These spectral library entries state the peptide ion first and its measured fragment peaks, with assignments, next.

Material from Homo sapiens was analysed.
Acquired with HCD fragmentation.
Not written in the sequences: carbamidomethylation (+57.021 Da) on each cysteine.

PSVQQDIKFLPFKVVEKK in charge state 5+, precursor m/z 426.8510
101.07 / 5 imm(Q)
104.05 / 5
107.05 / 5
110.07 / 10
120.08 / 47 imm(F)
129.10 / 100 y1-H2O+
130.05 / 3
130.09 / 10 y1-NH3+
132.10 / 4
136.07 / 13
137.12 / 15
139.11 / 4
141.10 / 7
147.11 / 16 y1+
156.08 / 11
157.10 / 11 a2+
159.11 / 13
167.08 / 7 b2-H2O+
171.15 / 6
175.12 / 3
181.14 / 3
183.15 / 6
185.09 / 17 b2+
185.12 / 12
185.16 / 3
187.09 / 4
197.13 / 4
201.12 / 6
203.13 / 78
211.09 / 4
213.09 / 5
213.16 / 5
217.13 / 11
219.06 / 4
233.16 / 5
245.13 / 5
266.15 / 5 b3-H2O+
275.21 / 15 y2+
284.16 / 5 b3+
300.17 / 14
301.18 / 5
325.54 / 13 y8+++
373.22 / 4 internal PFK
412.22 / 11 b4+
429.25 / 4
444.29 / 5
453.24 / 5
468.33 / 4
468.83 / 5
487.80 / 24 y8++
503.32 / 5 y4+
508.28 / 4
513.77 / 4
522.28 / 11 b9++
526.30 / 5
552.31 / 5
602.38 / 15 y5+
607.35 / 4
639.38 / 5
653.27 / 4
655.29 / 4 b6+
730.47 / 12 y6+
768.39 / 4 b7+
877.55 / 5 y7+
Match probability: 99%

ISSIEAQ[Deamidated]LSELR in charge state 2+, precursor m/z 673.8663
105.58 / 7
122.56 / 7
129.92 / 7
147.11 / 13
155.12 / 10
166.67 / 12
173.13 / 47 a2+
173.20 / 6
175.12 / 19 y1+
183.11 / 11 b2-H2O+
190.18 / 9
199.07 / 10
201.12 / 27 b2+
218.91 / 7
243.25 / 7
246.18 / 10
252.13 / 12
252.56 / 8
252.65 / 9
258.56 / 7
270.15 / 67 b3-H2O+
272.66 / 6
284.16 / 8
288.20 / 29 y2+
325.67 / 8
330.17 / 11 internal SIE
345.25 / 9
359.19 / 7
415.63 / 7
458.70 / 9
467.16 / 7
504.28 / 12 y4+
564.47 / 8
602.31 / 10
608.49 / 8
617.36 / 34 y5+
733.91 / 8
746.41 / 26 y6+
770.34 / 8
787.42 / 9
817.44 / 70 y7+
868.94 / 8
901.53 / 7
928.46 / 9
946.49 / 100 y8+
991.44 / 8
998.53 / 7
1059.57 / 19 y9+
1060.55 / 8
1074.12 / 7
1082.39 / 8
1146.60 / 32 y10+
1161.55 / 9
1176.00 / 7
1184.01 / 8
1202.59 / 13
1233.63 / 36 y11+
1234.66 / 18
1293.62 / 8
1306.53 / 8
1308.60 / 8
1325.88 / 8
Match probability: 99%

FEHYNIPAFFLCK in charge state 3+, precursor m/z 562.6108
120.08 / 83 imm(F)
129.10 / 24 y1-H2O+
130.07 / 35
130.09 / 11 y1-NH3+
133.04 / 18 imm(C(cam))
136.08 / 18 imm(Y)
141.10 / 24 internal PA-CO
143.12 / 29
147.11 / 21 y1+
159.09 / 11
169.10 / 34 internal PA
170.06 / 9
173.13 / 9
183.15 / 10
183.19 / 12
199.18 / 11
211.18 / 14
226.12 / 11
239.18 / 13
261.16 / 28
267.15 / 10 internal FF-CO
289.13 / 13 y2-H2O+
295.14 / 13 internal FF
301.13 / 18 internal HY
307.14 / 70 y2+
316.17 / 18 internal PAF
334.19 / 12
366.18 / 11 internal AFF
374.24 / 10
380.18 / 33
388.69 / 31
394.67 / 11
397.16 / 11
414.18 / 35 b3+
415.17 / 24 internal HYN
420.23 / 45 y3+
435.24 / 11
441.73 / 44 y7++
463.23 / 16 internal PAFF
485.28 / 12
497.22 / 10
503.28 / 18
528.26 / 10 internal HYNI
549.24 / 9
567.30 / 47 y4+
572.21 / 13
576.32 / 12 internal PAFFL
577.24 / 21 b4+
602.35 / 14
631.30 / 10
643.34 / 28
646.27 / 11
663.29 / 14 a5+
691.28 / 100 b5+
714.36 / 69 y5+
716.35 / 13
758.36 / 11
776.37 / 21 a6+
785.40 / 44 y6+
788.34 / 10
804.37 / 69 b6+
873.50 / 11
882.45 / 73 y7+
886.46 / 17
Match probability: 99%

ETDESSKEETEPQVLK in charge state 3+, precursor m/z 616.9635
110.07 / 14
112.08 / 4
129.10 / 34 y1-H2O+
130.05 / 4
130.09 / 9 y1-NH3+
140.07 / 25
147.11 / 12 y1+
156.09 / 4
167.08 / 7
175.12 / 5
185.06 / 10
185.09 / 18
195.08 / 36
199.07 / 4
203.10 / 8 a2+
213.09 / 16 b2-H2O+
216.14 / 10
217.08 / 9
226.12 / 40
231.10 / 9 b2+
241.08 / 15
245.08 / 39
260.20 / 14 y2+
292.69 / 5 y5++
293.14 / 9
310.11 / 8
314.10 / 6 internal DES-H2O
325.19 / 37 internal PQV
328.12 / 10 b3-H2O+
332.11 / 6 internal DES
336.15 / 4
337.15 / 8
339.15 / 6
359.27 / 13 y3+
410.28 / 7
432.21 / 8 internal ESSK
436.22 / 5
438.27 / 14 internal PQVL
439.14 / 5
457.16 / 8 b4-H2O+
470.30 / 5 y4-NH3+
526.17 / 4
543.25 / 5
544.19 / 5 b5-H2O+
561.25 / 6
584.38 / 100 y5+
647.31 / 5
687.86 / 4 y12++
695.41 / 10 y6-H2O+
713.42 / 9 y6+
748.36 / 13
814.47 / 17 y7+
870.35 / 5
888.37 / 8 b8-H2O+
895.43 / 27
925.50 / 5 y8-H2O+
943.51 / 11 y8+
998.44 / 4
1017.41 / 6 b9-H2O+
1054.55 / 5 y9-H2O+
1072.56 / 12 y9+
1078.50 / 5
1096.52 / 12
1100.43 / 5
Match probability: 99%